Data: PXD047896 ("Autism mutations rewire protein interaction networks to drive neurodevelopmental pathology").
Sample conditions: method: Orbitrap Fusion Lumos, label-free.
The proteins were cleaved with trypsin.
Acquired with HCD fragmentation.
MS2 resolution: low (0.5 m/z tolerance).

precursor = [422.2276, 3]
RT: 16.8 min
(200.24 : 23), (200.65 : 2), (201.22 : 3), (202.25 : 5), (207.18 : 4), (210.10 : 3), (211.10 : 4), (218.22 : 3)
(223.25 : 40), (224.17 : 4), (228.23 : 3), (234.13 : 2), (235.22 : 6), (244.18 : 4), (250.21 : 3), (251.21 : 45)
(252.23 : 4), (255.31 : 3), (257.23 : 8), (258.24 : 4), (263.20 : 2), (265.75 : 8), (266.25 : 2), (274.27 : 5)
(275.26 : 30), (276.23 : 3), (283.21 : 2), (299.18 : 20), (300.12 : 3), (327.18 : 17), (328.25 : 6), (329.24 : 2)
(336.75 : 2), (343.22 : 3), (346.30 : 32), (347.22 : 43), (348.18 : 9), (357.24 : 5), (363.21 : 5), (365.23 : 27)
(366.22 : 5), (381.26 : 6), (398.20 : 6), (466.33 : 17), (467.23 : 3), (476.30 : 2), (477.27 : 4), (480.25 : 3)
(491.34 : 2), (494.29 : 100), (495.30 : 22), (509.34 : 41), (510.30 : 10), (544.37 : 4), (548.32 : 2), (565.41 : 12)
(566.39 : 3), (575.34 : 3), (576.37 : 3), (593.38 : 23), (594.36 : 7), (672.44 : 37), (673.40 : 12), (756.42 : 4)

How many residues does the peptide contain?
It has 10 residues.

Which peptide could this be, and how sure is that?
{"HINEVYYAKK": 0.99}

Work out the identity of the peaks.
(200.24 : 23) ?, (200.65 : 2) ?, (201.22 : 3) ?, (202.25 : 5) ?, (207.18 : 4) ?, (210.10 : 3) ?, (211.10 : 4) ?, (218.22 : 3) ?
(223.25 : 40) a2, (224.17 : 4) ?, (228.23 : 3) ?, (234.13 : 2) ?, (235.22 : 6) ?, (244.18 : 4) ?, (250.21 : 3) ?, (251.21 : 45) b2
(252.23 : 4) ?, (255.31 : 3) ?, (257.23 : 8) y2-18, (258.24 : 4) ?, (263.20 : 2) ?, (265.75 : 8) ?, (266.25 : 2) ?, (274.27 : 5) ?
(275.26 : 30) y2, (276.23 : 3) ?, (283.21 : 2) ?, (299.18 : 20) ?, (300.12 : 3) ?, (327.18 : 17) ?, (328.25 : 6) ?, (329.24 : 2) ?
(336.75 : 2) ?, (343.22 : 3) ?, (346.30 : 32) y3, (347.22 : 43) b3-18, (348.18 : 9) ?, (357.24 : 5) ?, (363.21 : 5) ?, (365.23 : 27) b3
(366.22 : 5) b3 isotope, (381.26 : 6) ?, (398.20 : 6) ?, (466.33 : 17) a4, (467.23 : 3) ?, (476.30 : 2) b4-18, (477.27 : 4) b4-17, (480.25 : 3) ?
(491.34 : 2) ?, (494.29 : 100) b4, (495.30 : 22) b4 isotope, (509.34 : 41) y4, (510.30 : 10) y4 isotope, (544.37 : 4) ?, (548.32 : 2) ?, (565.41 : 12) a5
(566.39 : 3) ?, (575.34 : 3) b5-18, (576.37 : 3) ?, (593.38 : 23) b5, (594.36 : 7) b5 isotope, (672.44 : 37) y5, (673.40 : 12) y5 isotope, (756.42 : 4) b6

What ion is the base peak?
At m/z 494.29 the ion is b4, which denotes the first 4 residues (HINE), charge 1+.